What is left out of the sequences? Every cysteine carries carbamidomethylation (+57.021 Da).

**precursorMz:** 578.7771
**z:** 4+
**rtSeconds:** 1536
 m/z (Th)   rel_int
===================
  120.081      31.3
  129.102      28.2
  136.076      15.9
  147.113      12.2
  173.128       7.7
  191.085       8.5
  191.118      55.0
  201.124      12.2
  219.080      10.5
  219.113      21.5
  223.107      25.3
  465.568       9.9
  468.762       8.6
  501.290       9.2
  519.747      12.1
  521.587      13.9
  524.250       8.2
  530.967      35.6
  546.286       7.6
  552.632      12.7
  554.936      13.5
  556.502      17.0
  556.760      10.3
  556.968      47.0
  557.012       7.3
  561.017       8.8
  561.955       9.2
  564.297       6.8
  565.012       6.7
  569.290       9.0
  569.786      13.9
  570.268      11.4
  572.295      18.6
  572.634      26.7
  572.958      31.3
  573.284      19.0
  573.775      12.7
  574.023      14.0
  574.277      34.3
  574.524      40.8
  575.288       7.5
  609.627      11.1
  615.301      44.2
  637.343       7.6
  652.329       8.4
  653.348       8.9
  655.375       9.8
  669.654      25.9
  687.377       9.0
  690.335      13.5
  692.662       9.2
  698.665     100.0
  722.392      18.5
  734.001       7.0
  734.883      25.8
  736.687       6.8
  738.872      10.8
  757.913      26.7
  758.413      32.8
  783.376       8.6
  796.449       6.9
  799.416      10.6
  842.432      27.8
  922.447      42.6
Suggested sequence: AFSYCSQYTLHQRIHSGEK
Probability correct: 0.90
Precursor error: -0.5 ppm
Residues the ladder does not order: S6-Q7, T9-L10, H11-E18
Matched peaks:
120.081 → imm F
129.102 → y1-H2O
136.076 → imm Y
147.113 → y1
191.118 → a2
219.113 → b2
524.250 → y17⁴⁺
546.286 → y9²⁺
561.017 → y18⁴⁺
561.955 → y14³⁺
574.277 → parent-H2O⁴⁺
574.524 → parent-NH3⁴⁺
615.301 → y15³⁺
653.348 → y11²⁺
669.654 → y16³⁺
698.665 → y17³⁺
734.883 → y12²⁺
842.432 → y14²⁺
922.447 → y15²⁺

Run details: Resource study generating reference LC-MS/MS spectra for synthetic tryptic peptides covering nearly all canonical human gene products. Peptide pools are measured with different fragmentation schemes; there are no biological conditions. Sample details: run type: standard. Fragmented by HCD. Sample: chemically synthesised peptides.